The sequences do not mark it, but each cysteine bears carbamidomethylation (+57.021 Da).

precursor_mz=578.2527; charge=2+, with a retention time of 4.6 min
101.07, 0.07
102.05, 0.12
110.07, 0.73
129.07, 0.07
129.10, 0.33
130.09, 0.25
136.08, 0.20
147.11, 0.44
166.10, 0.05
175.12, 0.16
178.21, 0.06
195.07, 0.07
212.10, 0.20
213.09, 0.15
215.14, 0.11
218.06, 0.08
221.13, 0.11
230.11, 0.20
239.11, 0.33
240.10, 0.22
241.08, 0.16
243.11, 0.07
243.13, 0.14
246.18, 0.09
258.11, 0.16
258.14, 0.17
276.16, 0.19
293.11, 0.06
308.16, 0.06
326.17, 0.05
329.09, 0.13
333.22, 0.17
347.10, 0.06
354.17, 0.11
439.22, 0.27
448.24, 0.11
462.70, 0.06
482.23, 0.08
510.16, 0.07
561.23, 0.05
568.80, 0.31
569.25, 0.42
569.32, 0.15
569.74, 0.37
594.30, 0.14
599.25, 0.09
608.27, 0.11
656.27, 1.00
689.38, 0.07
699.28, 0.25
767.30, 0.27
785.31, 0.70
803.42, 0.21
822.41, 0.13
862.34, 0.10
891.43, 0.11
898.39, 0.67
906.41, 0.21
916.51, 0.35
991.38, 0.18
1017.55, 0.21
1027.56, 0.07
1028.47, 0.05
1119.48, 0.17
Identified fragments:
147.11,y1
276.16,y2
439.22,y3
599.25,y4
656.27,y5
785.31,y6
898.39,y7
258.11,b2
129.10,y1-H2O
130.09,y1-NH3
258.14,y2-H2O
767.30,y6-H2O
240.10,b2-H2O
241.08,b2-NH3
354.17,b3-NH3
482.23,b4-H2O
699.28,b6-H2O
862.34,b7-H2O
991.38,b8-H2O
101.07,a1
230.11,a2
569.25,prec-H2O²⁺
569.74,prec-NH3²⁺
215.14,internal EL-CO
218.06,internal GC
243.13,internal EL
293.11,internal YE
329.09,internal EGC-H2O
347.10,internal EGC
510.16,internal EGCY
102.05,imm E
136.08,imm Y
Best candidate: QELEGCYEK (very strong, 99%)
Molecular formula: C48H74N12O19S | Calculated mass: 1154.4914 Da | Cleavages seen: 7 of 8

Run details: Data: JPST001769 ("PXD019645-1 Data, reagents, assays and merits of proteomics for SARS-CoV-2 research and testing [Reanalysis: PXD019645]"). Enzyme: trypsin. Note that the instrument was Orbitrap Fusion Lumos.